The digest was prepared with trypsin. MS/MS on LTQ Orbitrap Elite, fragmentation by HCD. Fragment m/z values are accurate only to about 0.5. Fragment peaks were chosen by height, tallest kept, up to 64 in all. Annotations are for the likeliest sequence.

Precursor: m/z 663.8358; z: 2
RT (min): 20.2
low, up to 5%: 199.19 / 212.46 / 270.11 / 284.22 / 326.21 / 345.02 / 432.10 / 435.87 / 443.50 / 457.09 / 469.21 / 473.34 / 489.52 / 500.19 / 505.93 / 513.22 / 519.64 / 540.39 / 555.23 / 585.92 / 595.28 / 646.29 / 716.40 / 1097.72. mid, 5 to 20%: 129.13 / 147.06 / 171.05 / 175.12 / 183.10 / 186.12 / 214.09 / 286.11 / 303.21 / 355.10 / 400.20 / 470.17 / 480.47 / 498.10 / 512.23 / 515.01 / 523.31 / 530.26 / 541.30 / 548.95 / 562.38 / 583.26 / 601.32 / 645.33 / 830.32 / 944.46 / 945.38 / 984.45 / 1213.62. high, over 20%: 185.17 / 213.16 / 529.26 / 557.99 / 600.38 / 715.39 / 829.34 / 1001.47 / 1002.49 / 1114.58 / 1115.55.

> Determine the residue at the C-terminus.
Arginine (R).

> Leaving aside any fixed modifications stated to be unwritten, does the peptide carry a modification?
No, there is none to report.

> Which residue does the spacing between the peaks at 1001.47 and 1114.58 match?
Observed 113.11, residue mass 113.08, matched to leucine or isoleucine (L/I).

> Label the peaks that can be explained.
y1 at 175.12; a2 at 185.17; b2 at 213.16; y2-NH3 at 286.11; y2 at 303.21; b3 at 326.21; y3 at 432.10; y4-NH3 at 512.23; y4-NH3 iso1 at 513.22; y4 at 529.26; y4 iso1 at 530.26; y10++ at 557.99; y5-NH3 at 583.26; b6-NH3 at 595.28; y5 at 600.38; y5 iso1 at 601.32; y6 at 715.39; y6 iso1 at 716.40; y7 at 829.34; y7 iso1 at 830.32; y8 at 944.46; y8 iso1 at 945.38; y9-NH3 at 984.45; y9 at 1001.47; y9 iso1 at 1002.49; y10 at 1114.58; y10 iso1 at 1115.55; y11 at 1213.62

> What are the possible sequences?
LVLGDNDAPEQR
Confidence: 99%
Other possibilities: n/a

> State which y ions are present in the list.
y1, y2, y3, y4, y5, y6, y7, y8, y9, y10 and y11.

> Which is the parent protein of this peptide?
Flagellar hook protein FlgE (Ccel_2042, B8I3P5, Ruminiclostridium cellulolyticum), residues 281 to 292.

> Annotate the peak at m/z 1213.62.
The peak at m/z 1213.62 is the ion y11, which here means the last 11 residues (VLGDNDAPEQR), charge 1+.

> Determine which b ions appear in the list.
b2 and b3.